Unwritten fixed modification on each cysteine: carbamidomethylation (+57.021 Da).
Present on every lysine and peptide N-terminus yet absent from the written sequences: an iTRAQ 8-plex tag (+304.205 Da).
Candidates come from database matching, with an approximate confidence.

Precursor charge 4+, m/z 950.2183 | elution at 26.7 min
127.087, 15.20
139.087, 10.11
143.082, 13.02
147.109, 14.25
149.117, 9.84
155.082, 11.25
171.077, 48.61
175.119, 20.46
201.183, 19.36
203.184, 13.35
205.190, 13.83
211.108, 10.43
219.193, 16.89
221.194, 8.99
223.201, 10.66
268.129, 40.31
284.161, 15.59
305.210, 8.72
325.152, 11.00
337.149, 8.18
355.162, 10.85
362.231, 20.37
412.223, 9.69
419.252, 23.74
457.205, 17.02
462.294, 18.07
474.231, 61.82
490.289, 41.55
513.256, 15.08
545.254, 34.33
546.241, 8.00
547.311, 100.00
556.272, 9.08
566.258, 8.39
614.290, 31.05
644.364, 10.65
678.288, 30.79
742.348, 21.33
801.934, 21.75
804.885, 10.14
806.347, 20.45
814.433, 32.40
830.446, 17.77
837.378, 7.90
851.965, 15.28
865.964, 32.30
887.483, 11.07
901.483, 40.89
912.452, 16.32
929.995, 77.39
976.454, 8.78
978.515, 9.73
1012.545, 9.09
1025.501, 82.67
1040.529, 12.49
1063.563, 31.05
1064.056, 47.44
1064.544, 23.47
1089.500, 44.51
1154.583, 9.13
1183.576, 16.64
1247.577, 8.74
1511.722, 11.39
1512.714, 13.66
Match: GGAGPP(+15.99)GP(+15.99)EGGKGAAGPP(+15.99)GPP(+15.99)GSAGTP(+15.99)GLQGM(+15.99)P(+15.99)GER (65%)
Observed mass: 3796.844 Da
Identified fragments:
b4 547.311
y10-CH4SO 1025.501
b16++ 929.995
y4 474.231
internal-P(+15.99)G 171.077
b19++ M+1 1064.056
y10 1089.500
b3 490.289
b15++ 901.483
internal-GPP(+15.99) 268.129
y10++ 545.254
b7 814.433
b14++ 865.964
y6-CH4SO 614.290
b19++ 1063.563
y6 678.288
b2 419.252
b12++ 801.934
y7-CH4SO 742.348
y1 175.119
y7 806.347
b1 362.231
a3 462.294
b13++ 830.446
y4-NH3 457.205
y9-CH4SO 912.452
internal-P(+15.99)GL 284.161
internal-GP-CO 127.087
y10-CH4SO++ 513.256
y30-NH3++ 1512.714
internal-AA 143.082
internal-GP 155.082
internal-GPP(+15.99)G 325.152
internal-PP(+15.99)GS 355.162
b5 644.364
internal-PP(+15.99) 211.108
b17++ 978.515
y9 976.454
y12 1247.577
tag ion 305.210

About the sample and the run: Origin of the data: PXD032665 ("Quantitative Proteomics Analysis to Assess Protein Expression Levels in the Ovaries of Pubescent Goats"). The biological material was derived from Capra hircus. The sample: strain: Anhui white goat; material: ovary; itraq mix: prepubertal and pubertal ovaries. enzyme=trypsin. The peptides were measured on Q Exactive HF.